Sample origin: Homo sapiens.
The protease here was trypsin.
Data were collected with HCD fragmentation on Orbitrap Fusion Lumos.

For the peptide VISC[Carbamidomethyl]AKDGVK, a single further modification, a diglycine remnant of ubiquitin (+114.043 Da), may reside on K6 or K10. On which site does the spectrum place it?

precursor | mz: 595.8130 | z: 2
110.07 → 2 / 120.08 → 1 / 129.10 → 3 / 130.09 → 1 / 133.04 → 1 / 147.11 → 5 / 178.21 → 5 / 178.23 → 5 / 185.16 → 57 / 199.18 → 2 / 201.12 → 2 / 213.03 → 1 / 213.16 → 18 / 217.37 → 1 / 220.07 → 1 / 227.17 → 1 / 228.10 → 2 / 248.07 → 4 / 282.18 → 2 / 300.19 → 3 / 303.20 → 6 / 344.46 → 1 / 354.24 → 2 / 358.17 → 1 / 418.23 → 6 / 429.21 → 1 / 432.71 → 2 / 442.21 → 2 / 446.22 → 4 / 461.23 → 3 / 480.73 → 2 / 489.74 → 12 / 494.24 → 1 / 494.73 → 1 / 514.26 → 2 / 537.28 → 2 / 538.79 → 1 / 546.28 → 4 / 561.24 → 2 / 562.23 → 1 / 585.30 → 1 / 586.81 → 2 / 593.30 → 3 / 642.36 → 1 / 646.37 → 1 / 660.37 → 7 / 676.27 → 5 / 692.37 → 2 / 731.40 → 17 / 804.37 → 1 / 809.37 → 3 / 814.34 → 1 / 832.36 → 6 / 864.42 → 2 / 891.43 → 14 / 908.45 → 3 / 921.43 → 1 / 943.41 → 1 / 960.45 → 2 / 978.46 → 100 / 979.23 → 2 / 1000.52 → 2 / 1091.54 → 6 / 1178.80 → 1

When tested against y1 at 147.11, y3 at 303.20 and y4 at 418.23, the placement at K6 holds and the placement at K10 does not. It sits on K6: VISC[Carbamidomethyl]AK[GG]DGVK.

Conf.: 99%
Peak assignments:
y1-H2O	129.10
y1-NH3	130.09
C(cam) immonium	133.04
y1	147.11
a2	185.16
IS internal	201.12
b2	213.16
SC[Carbamidomethyl]-CO internal	220.07
SC[Carbamidomethyl] internal	248.07
b3-H2O	282.18
b3	300.19
y3	303.20
K[GG]D internal	358.17
y4	418.23
AK[GG]D internal	429.21
b4-H2O	442.21
y7++	446.22
y8-H2O++	480.73
y8++	489.74
K[GG]DGV internal	514.26
y9-H2O++	537.28
y9++	546.28
SC[Carbamidomethyl]AK[GG] internal	561.24
precursor-H2O++	586.81
y5-H2O	642.36
y5	660.37
y6	731.40
y7	891.43
y8-H2O	960.45
y8	978.46
y9	1091.54